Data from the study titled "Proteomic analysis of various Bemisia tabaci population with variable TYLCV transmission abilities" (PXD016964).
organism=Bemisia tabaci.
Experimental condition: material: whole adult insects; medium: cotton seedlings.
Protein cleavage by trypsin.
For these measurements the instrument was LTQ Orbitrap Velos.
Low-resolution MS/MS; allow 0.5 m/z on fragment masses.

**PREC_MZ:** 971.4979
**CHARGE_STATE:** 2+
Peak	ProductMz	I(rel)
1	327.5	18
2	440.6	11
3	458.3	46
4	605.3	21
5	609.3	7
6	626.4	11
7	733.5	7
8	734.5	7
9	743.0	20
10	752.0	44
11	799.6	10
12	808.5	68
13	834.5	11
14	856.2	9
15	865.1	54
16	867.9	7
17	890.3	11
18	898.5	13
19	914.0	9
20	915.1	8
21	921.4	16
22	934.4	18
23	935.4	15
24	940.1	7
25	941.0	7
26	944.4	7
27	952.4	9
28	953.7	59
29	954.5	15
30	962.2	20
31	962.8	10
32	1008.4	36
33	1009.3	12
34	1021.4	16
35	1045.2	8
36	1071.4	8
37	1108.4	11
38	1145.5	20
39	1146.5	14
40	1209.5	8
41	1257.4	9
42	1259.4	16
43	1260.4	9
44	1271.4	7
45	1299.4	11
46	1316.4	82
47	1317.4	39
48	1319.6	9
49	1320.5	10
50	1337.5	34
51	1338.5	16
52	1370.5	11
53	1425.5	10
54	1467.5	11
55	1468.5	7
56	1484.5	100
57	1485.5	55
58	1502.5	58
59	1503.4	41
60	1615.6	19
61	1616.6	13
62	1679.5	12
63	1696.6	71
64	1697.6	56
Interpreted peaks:
- 458.3: y4+
- 605.3: y5+
- 733.5: y6+
- 834.5: y7+
- 921.4: y8+
- 1008.4: y9+
- 1145.5: y10+
- 1259.4: y11+
- 1316.4: y12+
- 1502.5: y13+
- 752.0: y13++
- 1615.6: y14+
- 808.5: y14++
- 865.1: y15++
- 626.4: b5+
- 934.4: b8+
- 1021.4: b9+
- 1108.4: b10+
- 1209.5: b11+
- 1337.5: b12+
- 1484.5: b13+
- 1696.6: b15+
- 898.5: b16++
- 1299.4: y12-NH3+
- 609.3: b5-NH3+
- 1319.6: b12-H2O+
- 1320.5: b12-NH3+
- 1467.5: b13-NH3+
- 1679.5: b15-NH3+
- 962.2: prec-H2O++
- 1009.3: y9+ iso1
- 1146.5: y10+ iso1
- 1260.4: y11+ iso1
- 1317.4: y12+ iso1
- 1338.5: b12+ iso1
- 1468.5: b13-NH3+ iso1
- 1485.5: b13+ iso1
- 1503.4: y13+ iso1
- 1616.6: y14+ iso1
- 1697.6: b15+ iso1
Suggested sequence: NVIIWGNHSSTQFPDVK
Probability correct: 99%
PTMs: none
Explained intensity: 79%
From protein: Malate dehydrogenase (BEMITA_LOCUS5247, A0A7S5HG12)
Taxon: Bemisia tabaci
Residues whose order the peaks leave open: N1-V2, P14-D15